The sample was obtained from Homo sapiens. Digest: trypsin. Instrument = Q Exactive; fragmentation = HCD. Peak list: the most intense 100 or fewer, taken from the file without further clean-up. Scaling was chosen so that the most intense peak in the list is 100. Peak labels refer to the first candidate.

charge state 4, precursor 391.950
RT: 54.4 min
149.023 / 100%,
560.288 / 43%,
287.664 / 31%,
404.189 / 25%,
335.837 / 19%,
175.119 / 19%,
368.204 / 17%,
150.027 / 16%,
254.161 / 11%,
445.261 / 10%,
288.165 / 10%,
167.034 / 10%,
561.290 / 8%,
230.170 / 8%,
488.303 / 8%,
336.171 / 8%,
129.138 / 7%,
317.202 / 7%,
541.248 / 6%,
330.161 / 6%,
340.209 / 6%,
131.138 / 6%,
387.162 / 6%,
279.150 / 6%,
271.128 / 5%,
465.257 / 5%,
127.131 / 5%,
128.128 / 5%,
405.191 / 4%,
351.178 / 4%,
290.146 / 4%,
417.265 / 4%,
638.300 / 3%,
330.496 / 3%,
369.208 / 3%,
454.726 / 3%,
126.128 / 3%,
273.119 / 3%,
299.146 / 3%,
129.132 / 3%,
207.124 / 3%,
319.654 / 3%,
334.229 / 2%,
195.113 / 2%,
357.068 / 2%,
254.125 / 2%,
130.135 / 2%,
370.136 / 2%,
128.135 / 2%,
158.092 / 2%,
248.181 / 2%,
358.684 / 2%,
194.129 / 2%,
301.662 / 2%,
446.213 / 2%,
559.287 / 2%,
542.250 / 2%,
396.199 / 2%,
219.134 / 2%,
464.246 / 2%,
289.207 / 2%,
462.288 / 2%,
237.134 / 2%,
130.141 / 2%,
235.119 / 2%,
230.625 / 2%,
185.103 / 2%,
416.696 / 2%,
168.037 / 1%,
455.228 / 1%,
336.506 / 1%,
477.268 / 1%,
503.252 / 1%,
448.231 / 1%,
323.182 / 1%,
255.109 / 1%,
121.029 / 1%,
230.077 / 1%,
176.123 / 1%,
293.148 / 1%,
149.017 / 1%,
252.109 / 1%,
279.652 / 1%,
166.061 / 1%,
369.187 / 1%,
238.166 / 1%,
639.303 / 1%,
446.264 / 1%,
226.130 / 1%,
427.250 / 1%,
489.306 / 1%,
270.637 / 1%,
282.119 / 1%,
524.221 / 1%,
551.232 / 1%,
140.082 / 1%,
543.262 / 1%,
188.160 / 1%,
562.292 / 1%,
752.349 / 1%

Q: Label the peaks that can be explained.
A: y1 175.119 | y2 290.146 | y3 404.189 | y4 541.248 | y4^2 271.128 | y5 638.300 | y5^2 319.654 | y6 752.349 | y7^2 454.726 | y8^2 503.252 | y8^3 335.837 | b1 317.202 | b2 445.261 | b3 560.288 | b6^2 464.246 | y1-NH3 158.092 | y2-NH3 273.119 | y3-NH3 387.162 | y4-NH3 524.221 | y7-NH3^2 446.213 | b2-H2O 427.250 | b3-NH3 543.262 | a1 289.207 | a2 417.265 | internal PRN 368.204 | internal DPR 369.187 | internal PRNP 465.257 | cleaved tag 230.170 | tag reporter 126.128 | tag reporter 127.131 | tag reporter 128.128 | tag reporter 128.135 | tag reporter 129.132 | tag reporter 129.138 | tag reporter 130.135 | tag reporter 130.141 | tag reporter 131.138 | y1+i 176.123 | y8^3+i 336.171 | y8^3+2i 336.506 | internal PRN+i 369.208 | y3+i 405.191 | b2+i 446.264 | y7^2+i 455.228 | y4+i 542.250 | b3+i 561.290 | b3+2i 562.292 | y5+i 639.303

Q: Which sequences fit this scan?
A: (+229.16)-SQDPRNPHNDR
Estimated confidence: 0.99

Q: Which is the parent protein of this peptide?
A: Transketolase (TKT, P29401), residues 60 to 70.

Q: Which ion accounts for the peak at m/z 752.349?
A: The peak at m/z 752.349 is y6: the last 6 residues (NPHNDR), charge 1+.

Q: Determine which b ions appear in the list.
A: b1, b2, b3 and b6.